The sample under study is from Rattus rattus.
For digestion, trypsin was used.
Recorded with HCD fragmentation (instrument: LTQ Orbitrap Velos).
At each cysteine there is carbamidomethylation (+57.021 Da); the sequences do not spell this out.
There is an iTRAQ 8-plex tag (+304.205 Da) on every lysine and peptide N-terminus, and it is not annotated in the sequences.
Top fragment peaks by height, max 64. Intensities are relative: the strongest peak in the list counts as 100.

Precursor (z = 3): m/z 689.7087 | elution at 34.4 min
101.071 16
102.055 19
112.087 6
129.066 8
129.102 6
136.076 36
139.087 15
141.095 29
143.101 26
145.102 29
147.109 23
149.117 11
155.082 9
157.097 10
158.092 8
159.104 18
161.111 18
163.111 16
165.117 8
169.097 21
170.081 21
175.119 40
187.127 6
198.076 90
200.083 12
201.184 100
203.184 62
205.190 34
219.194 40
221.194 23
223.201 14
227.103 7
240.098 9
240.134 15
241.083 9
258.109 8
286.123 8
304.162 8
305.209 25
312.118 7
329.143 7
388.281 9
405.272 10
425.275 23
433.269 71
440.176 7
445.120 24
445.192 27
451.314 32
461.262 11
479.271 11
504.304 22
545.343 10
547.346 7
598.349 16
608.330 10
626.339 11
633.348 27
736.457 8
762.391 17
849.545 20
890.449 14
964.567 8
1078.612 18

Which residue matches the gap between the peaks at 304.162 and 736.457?
For a gap of 432.295, the match is lysine (K) with an iTRAQ 8-plex tag, with residue mass 432.300.

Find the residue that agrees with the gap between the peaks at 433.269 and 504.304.
Taking the difference yields 71.035, in agreement with alanine (A), residue mass 71.037.

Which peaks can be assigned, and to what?
101.071 Imm-Q, 102.055 Imm-E, 112.087 Imm-R-17, 158.092 y1-17, 175.119 y1, 304.162 y2, 305.209 intact tag, 329.143 internal-VND, 405.272 a1, 425.275 y4^2, 433.269 b1, 504.304 b2, 633.348 b3, 736.457 y3, 762.391 b4, 849.545 y4, 890.449 b5, 964.567 y5, 1078.612 y6

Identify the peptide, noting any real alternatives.
QAEEQVNDLKER [90%]